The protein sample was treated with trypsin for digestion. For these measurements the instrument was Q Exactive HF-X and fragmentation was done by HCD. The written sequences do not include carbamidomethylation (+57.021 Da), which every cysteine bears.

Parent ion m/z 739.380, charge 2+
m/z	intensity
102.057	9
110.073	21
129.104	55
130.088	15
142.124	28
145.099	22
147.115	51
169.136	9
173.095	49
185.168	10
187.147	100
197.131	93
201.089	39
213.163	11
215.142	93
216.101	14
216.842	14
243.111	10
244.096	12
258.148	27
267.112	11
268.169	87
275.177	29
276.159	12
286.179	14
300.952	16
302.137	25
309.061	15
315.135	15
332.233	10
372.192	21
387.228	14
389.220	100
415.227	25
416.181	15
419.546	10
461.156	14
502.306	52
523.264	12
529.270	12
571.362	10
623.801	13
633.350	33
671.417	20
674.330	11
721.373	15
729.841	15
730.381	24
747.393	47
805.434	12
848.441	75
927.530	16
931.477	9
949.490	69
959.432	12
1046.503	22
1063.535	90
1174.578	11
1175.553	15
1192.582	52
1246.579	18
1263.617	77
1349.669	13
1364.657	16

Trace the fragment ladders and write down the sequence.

Precursor neutral mass is 1476.745 Da (m/z 739.380, charge state 2+).

y series, C-terminal end first, starting from the mass of water plus a proton (19.018):
y1 147.115: +128.097 = K
y2 275.177: +128.062 = Q
y3 389.220: +114.043 = N
y4 502.306: +113.086 = L/I
y5 633.350: +131.044 = M
y6 747.393: +114.043 = N
y7 848.441: +101.048 = T
y8 949.490: +101.049 = T
y9 1063.535: +114.045 = N
y10 1192.582: +129.047 = E
y11 1263.617: +71.035 = A
y12 1364.657: +101.040 = T
Last y ion to whole peptide (MH+): 113.10 = L/I

Here is the b series, read from the N-terminus and starting from a proton (1.007):
b2 215.142: +214.135 = a gap that fits L/I + T (order open)
b3 286.179: +71.037 = A
b4 415.227: +129.048 = E
b5 529.270: +114.043 = N

Sequence matched: ITAENTTNMLNQK (theoretical mass 1476.724 Da). These steps cannot tell L from I.

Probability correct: 99%
Assigned peaks: 102.057 E immonium | 129.104 y1-H2O | 130.088 y1-NH3 | 145.099 TA-CO internal | 147.115 y1 | 173.095 TA internal | 187.147 a2 | 197.131 b2-H2O | 201.089 AE internal | 215.142 b2 | 216.101 NT internal | 243.111 NQ internal | 244.096 EN internal | 258.148 y2-NH3 | 268.169 b3-H2O | 275.177 y2 | 286.179 b3 | 302.137 TAE internal | 315.135 AEN internal | 372.192 y3-NH3 | 387.228 a4 | 389.220 y3 | 415.227 b4 | 416.181 TAEN internal | 502.306 y4 | 523.264 y9-H2O²⁺ | 529.270 b5 | 623.801 y11-NH3²⁺ | 633.350 y5 | 674.330 y12-NH3²⁺ | 730.381 p-H2O²⁺ | 747.393 y6 | 848.441 y7 | 931.477 y8-H2O | 949.490 y8 | 959.432 b9-NH3 | 1046.503 y9-NH3 | 1063.535 y9 | 1174.578 y10-H2O | 1175.553 y10-NH3 | 1192.582 y10 | 1263.617 y11 | 1364.657 y12